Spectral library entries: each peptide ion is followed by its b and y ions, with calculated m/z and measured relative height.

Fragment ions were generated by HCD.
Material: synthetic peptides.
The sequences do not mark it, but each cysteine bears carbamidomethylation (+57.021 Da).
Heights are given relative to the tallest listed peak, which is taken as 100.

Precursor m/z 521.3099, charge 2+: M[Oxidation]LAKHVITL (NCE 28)
233.150: 100 "y2"; 809.470: 70 "b7"; 455.763: 58 "b8^2"; 696.386: 54 "b6";
405.239: 51 "b7^2"; 348.697: 46 "b6^2"; 781.493: 21 "y7"; 597.318: 17 "b5";
261.127: 13 "b2"; 132.102: 10 "y1"; 332.164: 8 "b3"; 346.234: 7 "y3";
299.163: 5 "b5^2"; 710.456: 5 "y6"; 582.361: 4 "y5"; 910.518: 4 "b8";
460.259: 3 "b4"

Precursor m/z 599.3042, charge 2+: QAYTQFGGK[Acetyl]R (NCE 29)
606.336: 100 "y5"; 998.505: 85 "y8"; 835.442: 74 "y7"; 459.267: 69 "y4";
734.394: 53 "y6"; 200.103: 24 "b2"; 363.166: 20 "b3"; 1069.542: 14 "y9";
175.119: 11 "y1"; 402.246: 9 "y3"; 418.225: 6 "y7^2"; 345.224: 4 "y2";
464.214: 4 "b4"; 499.756: 2 "y8^2"; 367.701: 1 "y6^2"

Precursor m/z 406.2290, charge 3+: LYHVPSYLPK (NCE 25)
244.166: 100 "y2"; 414.214: 92 "b3"; 352.703: 61 "y6^2"; 552.298: 54 "y9^2";
704.398: 52 "y6"; 513.282: 36 "b4"; 357.250: 29 "y3"; 607.345: 23 "y5";
520.313: 22 "y4"; 470.766: 17 "y8^2"; 803.466: 17 "y7"; 860.430: 14 "b7";
147.113: 13 "y1"; 697.367: 10 "b6"; 349.187: 5 "b6^2"; 257.145: 4 "b4^2";
260.660: 4 "y4^2"; 277.155: 4 "b2"; 305.671: 4 "b5^2"; 179.128: 2 "y3^2";
207.610: 2 "b3^2"; 430.719: 2 "b7^2"; 402.237: 1 "y7^2"; 610.335: 1 "b5";
973.514: 1 "b8"

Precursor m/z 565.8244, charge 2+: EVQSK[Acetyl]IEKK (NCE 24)
451.769: 100 "y7^2"; 774.472: 82 "y6"; 902.531: 82 "y7"; 275.208: 70 "y2";
501.303: 43 "y8^2"; 229.118: 33 "b2"; 147.113: 31 "y1"; 517.334: 22 "y4";
856.441: 21 "b7"; 357.177: 19 "b3"; 404.250: 18 "y3"; 687.440: 17 "y5";
727.398: 14 "b6"; 614.314: 8 "b5"; 984.536: 8 "b8"; 387.740: 5 "y6^2";
444.209: 4 "b4"

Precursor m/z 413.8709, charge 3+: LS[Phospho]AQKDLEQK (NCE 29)
632.325: 100 "y5"; 760.420: 96 "y6"; 147.113: 65 "y1"; 275.171: 52 "y2";
517.298: 44 "y4"; 404.214: 21 "y3"; 480.261: 14 "y8^2"; 259.153: 12 "y4^2";
888.479: 11 "y7"; 281.090: 9 "b2"

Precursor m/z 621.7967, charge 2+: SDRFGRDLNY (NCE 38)
417.696: 100 "b7^2"; 520.767: 54 "y8^2"; 884.426: 48 "y7"; 359.167: 33 "b3";
182.081: 32 "y1"; 203.066: 29 "b2"; 737.358: 27 "y6"; 360.183: 21 "b6^2";
531.260: 21 "b9^2"; 369.182: 17 "y6^2"; 474.238: 14 "b8^2"; 563.257: 13 "b5";
296.124: 10 "y2"; 506.236: 6 "b4"; 719.358: 5 "b6"; 947.469: 5 "b8";
442.717: 3 "y7^2"; 680.336: 3 "y5"

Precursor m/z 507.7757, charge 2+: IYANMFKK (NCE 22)
738.397: 100 "y6"; 901.460: 37 "y7"; 277.155: 34 "b2"; 451.234: 24 "y7^2";
667.360: 11 "y5"; 147.113: 8 "y1"; 348.192: 4 "b3"; 369.702: 3 "y6^2";
422.276: 3 "y3"; 462.235: 3 "b4"; 553.317: 3 "y4"; 740.344: 3 "b6";
275.208: 2 "y2"; 868.439: 2 "b7"

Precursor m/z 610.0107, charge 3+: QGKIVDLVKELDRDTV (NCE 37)
847.416: 100 "y7"; 975.511: 72 "y8"; 718.373: 54 "y6"; 488.259: 27 "y8^2";
490.262: 23 "y4"; 605.289: 20 "y5"; 701.383: 13 "y12^2"; 1074.579: 12 "y9";
651.849: 9 "y11^2"; 757.925: 8 "y13^2"; 118.086: 7 "y1"; 427.266: 7 "b4";
594.335: 7 "y10^2"; 641.362: 7 "b6"; 754.446: 7 "b7"; 537.793: 6 "y9^2";
1302.690: 6 "y11"; 186.087: 4 "b2"; 314.182: 4 "b3"; 850.483: 4 "y15^2";
526.335: 3 "b5"; 1187.663: 3 "y10"; 219.134: 2 "y2"; 821.972: 2 "y14^2";
853.514: 2 "b8"; 1401.758: 2 "y12"; 321.184: 1 "b6^2"

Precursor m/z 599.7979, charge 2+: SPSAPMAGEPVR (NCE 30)
856.435: 100 "y8"; 428.721: 21 "y8^2"; 1014.504: 18 "y10"; 185.092: 12 "b2";
628.341: 12 "y6"; 343.161: 11 "b4"; 759.382: 10 "y7"; 927.472: 10 "y9";
272.124: 9 "b3"; 557.304: 9 "y5"; 371.240: 6 "y3"; 556.282: 6 "y11^2";
464.239: 4 "y9^2"; 175.119: 2 "y1"

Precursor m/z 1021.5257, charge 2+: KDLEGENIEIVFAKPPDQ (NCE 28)
456.209: 100 "y4"; 584.304: 11 "y5"; 802.409: 11 "y7"; 244.129: 10 "b2";
1240.642: 10 "b11"; 899.447: 7 "b8"; 948.491: 7 "b17^2"; 1141.573: 7 "b10";
359.156: 6 "y3"; 655.341: 6 "y6"; 901.478: 6 "y8"; 842.451: 5 "b15^2";
1028.490: 5 "b9"; 486.256: 4 "b4"; 672.320: 4 "b6"; 1143.604: 4 "y10";
1458.747: 4 "b13"; 1586.842: 4 "b14"; 147.076: 2 "y1"; 786.363: 2 "b7";
1014.562: 2 "y9"; 1387.710: 2 "b12"; 357.213: 1 "b3"

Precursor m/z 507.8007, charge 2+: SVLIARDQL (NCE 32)
828.494: 100 "y7"; 602.326: 79 "y5"; 715.410: 77 "y6"; 187.108: 49 "b2";
300.192: 21 "b3"; 531.289: 9 "y4"; 132.102: 3 "y1"; 883.500: 3 "b8";
414.751: 2 "y7^2"; 755.441: 2 "b7"

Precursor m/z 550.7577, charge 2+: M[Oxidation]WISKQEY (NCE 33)
182.081: 100 "y1"; 654.309: 59 "y5"; 334.122: 50 "b2"; 447.206: 42 "b3";
767.393: 42 "y6"; 567.277: 16 "y4"; 439.182: 14 "y3"; 790.392: 8 "b6";
919.434: 7 "b7"; 953.473: 7 "y7"; 311.124: 5 "y2"; 534.238: 5 "b4";
662.333: 4 "b5"; 395.699: 3 "b6^2"

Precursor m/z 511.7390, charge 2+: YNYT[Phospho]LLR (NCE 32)
278.114: 100 "b2"; 401.287: 61 "y3"; 175.119: 59 "y1"; 288.203: 52 "y2";
859.407: 34 "y6"; 582.301: 7 "y4"; 430.207: 4 "y6^2"; 441.177: 3 "b3"